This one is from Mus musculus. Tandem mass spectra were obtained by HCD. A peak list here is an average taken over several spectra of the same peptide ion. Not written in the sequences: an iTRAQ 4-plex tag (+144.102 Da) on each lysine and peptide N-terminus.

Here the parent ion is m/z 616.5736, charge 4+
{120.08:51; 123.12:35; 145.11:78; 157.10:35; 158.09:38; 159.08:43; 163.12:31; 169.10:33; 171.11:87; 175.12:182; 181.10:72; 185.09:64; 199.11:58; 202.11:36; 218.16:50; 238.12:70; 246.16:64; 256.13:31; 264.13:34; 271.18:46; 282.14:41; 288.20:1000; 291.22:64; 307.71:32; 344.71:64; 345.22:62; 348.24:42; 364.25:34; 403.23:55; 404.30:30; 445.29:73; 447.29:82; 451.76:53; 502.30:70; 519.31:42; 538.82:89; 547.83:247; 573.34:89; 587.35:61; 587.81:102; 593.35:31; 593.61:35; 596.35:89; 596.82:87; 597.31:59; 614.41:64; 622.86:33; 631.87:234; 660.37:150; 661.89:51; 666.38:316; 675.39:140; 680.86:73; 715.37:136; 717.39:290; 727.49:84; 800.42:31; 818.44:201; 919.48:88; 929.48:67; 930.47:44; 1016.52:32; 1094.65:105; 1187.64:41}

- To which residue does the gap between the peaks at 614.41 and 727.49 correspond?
  Gap of 113.08 observed, consistent with residue mass 113.08 for leucine or isoleucine (L/I).

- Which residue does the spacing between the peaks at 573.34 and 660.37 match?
  The distance between the peaks is 87.03, which fits the residue mass of serine (S), 87.03.

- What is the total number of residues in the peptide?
  Its length is 23 residues.

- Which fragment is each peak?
  * 145.11 = whole tag
* 157.10 = internal-SP-CO
* 158.09 = y1-NH3
* 159.08 = internal-AS
* 169.10 = internal-PA
* 171.11 = internal-AV
* 175.12 = y1
* 181.10 = internal-PT-H2O
* 185.09 = internal-SP
* 199.11 = internal-PT
* 218.16 = a1
* 238.12 = internal-PAS-H2O
* 246.16 = b1
* 256.13 = internal-PAS
* 271.18 = y2-NH3
* 288.20 = y2
* 307.71 = b4(2+)
* 345.22 = b2
* 364.25 = b5(2+)
* 403.23 = y3
* 447.29 = b7-H3PO4(2+)
* 502.30 = y4
* 519.31 = b9-H3PO4(2+)
* 547.83 = b10-H3PO4(2+)
* 573.34 = y5
* 587.81 = y12(2+)
* 596.35 = b11-H3PO4(2+)
* 596.82 = b10(2+)
* 614.41 = b4
* 631.87 = b12-H3PO4(2+)
* 660.37 = y6
* 675.39 = b13-H3PO4(2+)
* 680.86 = b12(2+)
* 715.37 = b13-H2O(2+)
* 717.39 = y7
* 727.49 = b5
* 800.42 = y8-H2O
* 818.44 = y8
* 919.48 = y9
* 1094.65 = b10-H3PO4

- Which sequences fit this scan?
  TVIRLPS[Phospho]GSGPASPTTGSAVDIR
Conf.: 85%
Alternative assignments: TVIRLPSGS[Phospho]GPASPTTGSAVDIR [10%]

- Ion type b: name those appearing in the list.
  b1, b2, b4, b5, b10 and b12.

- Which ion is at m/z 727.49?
  The peak at m/z 727.49 is the ion b5, which here means the first 5 residues (TVIRL), charge 1+.

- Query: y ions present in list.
  y1, y2, y3, y4, y5, y6, y7, y8, y9 and y12.